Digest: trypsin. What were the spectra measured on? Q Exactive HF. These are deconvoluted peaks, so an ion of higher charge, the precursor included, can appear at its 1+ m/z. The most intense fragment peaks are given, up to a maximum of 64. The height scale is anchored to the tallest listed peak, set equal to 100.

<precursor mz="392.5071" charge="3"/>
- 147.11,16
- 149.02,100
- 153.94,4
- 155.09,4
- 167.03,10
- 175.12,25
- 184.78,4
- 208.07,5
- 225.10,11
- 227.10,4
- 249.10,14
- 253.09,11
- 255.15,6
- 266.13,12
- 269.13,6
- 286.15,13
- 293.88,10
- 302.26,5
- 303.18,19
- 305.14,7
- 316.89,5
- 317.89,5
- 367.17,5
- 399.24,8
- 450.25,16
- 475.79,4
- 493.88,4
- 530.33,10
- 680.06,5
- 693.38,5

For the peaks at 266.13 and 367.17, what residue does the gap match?
The spacing of 101.04 matches threonine (T), whose residue mass is 101.05.

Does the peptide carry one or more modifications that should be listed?
No, none.

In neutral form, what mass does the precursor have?
From (m/z − 1.00728) × 3 we get 1174.499 Da.

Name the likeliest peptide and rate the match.
HQTEDDFQR
Certainty: 0.99

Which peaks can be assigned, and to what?
y1+ at 175.12 | b2-NH3+ at 249.10 | b2+ at 266.13 | y2-NH3+ at 286.15 | y2+ at 303.18 | b3+ at 367.17 | y3+ at 450.25